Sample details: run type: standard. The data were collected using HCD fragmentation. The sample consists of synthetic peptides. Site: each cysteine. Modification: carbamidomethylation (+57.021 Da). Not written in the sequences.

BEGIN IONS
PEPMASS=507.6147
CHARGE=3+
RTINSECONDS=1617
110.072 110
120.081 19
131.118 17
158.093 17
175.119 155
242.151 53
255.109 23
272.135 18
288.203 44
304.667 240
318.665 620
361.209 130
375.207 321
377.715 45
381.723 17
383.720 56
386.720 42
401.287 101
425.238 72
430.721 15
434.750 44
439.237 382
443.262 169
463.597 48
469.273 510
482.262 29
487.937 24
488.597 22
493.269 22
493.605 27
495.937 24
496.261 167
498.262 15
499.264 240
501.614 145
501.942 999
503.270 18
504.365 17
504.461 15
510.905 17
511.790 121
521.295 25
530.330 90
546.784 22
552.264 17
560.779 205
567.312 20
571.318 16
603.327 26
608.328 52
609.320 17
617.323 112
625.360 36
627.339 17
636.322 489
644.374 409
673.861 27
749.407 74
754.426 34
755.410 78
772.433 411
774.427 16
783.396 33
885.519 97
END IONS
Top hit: DRVQHLQNELIR, 99%
Explained intensity: 87%
Measured neutral mass: 1519.822 Da
Residues whose order the peaks leave open: V3-Q4
Peak assignments: 501.942 = precursor-17^3; 318.665 = b5^2; 469.273 = y11^3; 636.322 = b5; 772.433 = y6; 644.374 = y5; 439.237 = b7^2; 375.207 = b6^2; 499.264 = b4; 560.779 = b9^2; 443.262 = y7^2; 496.261 = b8^2; 175.119 = y1; 501.614 = precursor-18^3; 511.790 = y8^2; 617.323 = b10^2; 110.072 = H immonium; 401.287 = y3; 885.519 = y7; 530.330 = y4; 755.410 = y6-17; 749.407 = b6; 242.151 = int LQ; 608.328 = a5; 377.715 = y6-18^2; 434.750 = y7-17^2; 288.203 = y2; 386.720 = y6^2; 625.360 = y10^2; 754.426 = y6-18; 673.861 = b11^2; 521.295 = int RVQH; 255.109 = b2-17; 567.312 = y9-17^2; 272.135 = b2; 552.264 = b9-17^2; 158.093 = y1-17; 430.721 = b7-17^2